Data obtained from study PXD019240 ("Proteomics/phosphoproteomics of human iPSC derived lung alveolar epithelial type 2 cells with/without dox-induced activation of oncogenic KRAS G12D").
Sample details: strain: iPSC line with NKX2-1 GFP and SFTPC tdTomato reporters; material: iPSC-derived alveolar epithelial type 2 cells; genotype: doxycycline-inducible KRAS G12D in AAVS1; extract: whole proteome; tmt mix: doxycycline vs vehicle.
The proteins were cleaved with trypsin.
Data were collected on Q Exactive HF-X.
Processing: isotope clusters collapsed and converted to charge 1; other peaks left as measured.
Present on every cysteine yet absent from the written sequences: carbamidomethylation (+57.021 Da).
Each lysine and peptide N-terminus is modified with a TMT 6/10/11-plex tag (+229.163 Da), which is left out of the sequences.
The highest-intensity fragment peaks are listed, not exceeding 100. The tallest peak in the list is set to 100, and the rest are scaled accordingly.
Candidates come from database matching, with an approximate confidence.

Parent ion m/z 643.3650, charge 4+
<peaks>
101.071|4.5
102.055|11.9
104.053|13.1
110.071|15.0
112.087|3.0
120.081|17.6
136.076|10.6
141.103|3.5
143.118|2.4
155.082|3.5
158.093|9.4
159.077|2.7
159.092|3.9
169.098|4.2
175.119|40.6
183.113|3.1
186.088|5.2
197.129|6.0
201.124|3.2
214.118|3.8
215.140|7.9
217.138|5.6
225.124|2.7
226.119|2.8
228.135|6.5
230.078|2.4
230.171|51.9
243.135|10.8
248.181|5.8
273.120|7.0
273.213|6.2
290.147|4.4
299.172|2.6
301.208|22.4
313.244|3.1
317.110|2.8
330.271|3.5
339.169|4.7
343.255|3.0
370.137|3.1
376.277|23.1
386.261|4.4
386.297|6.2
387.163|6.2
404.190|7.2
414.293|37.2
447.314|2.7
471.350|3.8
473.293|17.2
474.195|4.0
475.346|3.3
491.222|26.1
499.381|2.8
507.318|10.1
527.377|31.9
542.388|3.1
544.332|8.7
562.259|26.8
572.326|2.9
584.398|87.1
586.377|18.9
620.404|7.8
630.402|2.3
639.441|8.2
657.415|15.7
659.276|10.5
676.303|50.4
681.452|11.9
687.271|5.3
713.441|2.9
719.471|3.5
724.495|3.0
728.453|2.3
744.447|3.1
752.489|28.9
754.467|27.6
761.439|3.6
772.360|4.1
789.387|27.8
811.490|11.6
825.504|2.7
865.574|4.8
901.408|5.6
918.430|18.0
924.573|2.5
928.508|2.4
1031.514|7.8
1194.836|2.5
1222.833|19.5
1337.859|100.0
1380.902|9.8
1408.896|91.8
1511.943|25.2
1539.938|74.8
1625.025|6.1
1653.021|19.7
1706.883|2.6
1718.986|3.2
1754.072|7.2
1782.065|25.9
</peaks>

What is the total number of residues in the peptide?
The peptide has 20 residues.

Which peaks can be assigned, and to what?
- y1 +R, 175.12
- y2 +D, 290.15
- y3 +N, 404.19
- y4 +S, 491.22
- y5 +A, 562.26
- y6 +N, 676.30
- y7 +L, 789.39
- y8 +E, 918.43
- y9 +L, 1031.51
- b1 +A, 301.21
- b2 +L, 414.29
- b3 +L, 527.38
- b4 +G, 584.40
- b5 +P, 681.45
- b6 +A, 752.49
- b7 +L, 865.57
- b8 +K, 1222.83
- b9 +D, 1337.86
- b10 +A, 1408.90
- b11 +M, 1539.94
- b12 +L, 1653.02
- b13 +E, 1782.07
- y1-17, 158.09
- y2-17, 273.12
- y3-17, 387.16
- y4-17, 474.20
- y6-17, 659.28
- y7-17, 772.36
- y8-17, 901.41
- a1, 273.21
- a2, 386.30
- a3, 499.38
- a6, 724.50
- a8, 1194.84
- a10, 1380.90
- a11, 1511.94
- a12, 1625.03
- a13, 1754.07
- int PA-28, 141.10
- int GP, 155.08
- int AS, 159.08
- int PA, 169.10
- int NA, 186.09
- int LE-28, 215.14
- int LE-18, 225.12
- int GPA, 226.12
- int LN, 228.14
- int ND, 230.08
- int LE, 243.14
- int LNA, 299.17
- int SND, 317.11
- int LK, 471.35
- int KD, 473.29
- int ALK, 542.39
- int KDA, 544.33
- int LKD, 586.38
- int PALK, 639.44
- int ALKD, 657.42
- int PALKD, 754.47
- int PALKDA, 825.50
- imm(E), 102.06
- imm(M), 104.05
- imm(R-17), 112.09
- cleaved tag, 230.17

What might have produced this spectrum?
ALLGPALKDAMLELNASNDR
How sure: 99%
Other contenders: n/a

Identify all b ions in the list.
b1, b2, b3, b4, b5, b6, b7, b8, b9, b10, b11, b12 and b13.

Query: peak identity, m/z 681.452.
Ion: b5. m/z: 681.452. Corresponds to the first 5 residues (ALLGP), charge 1+.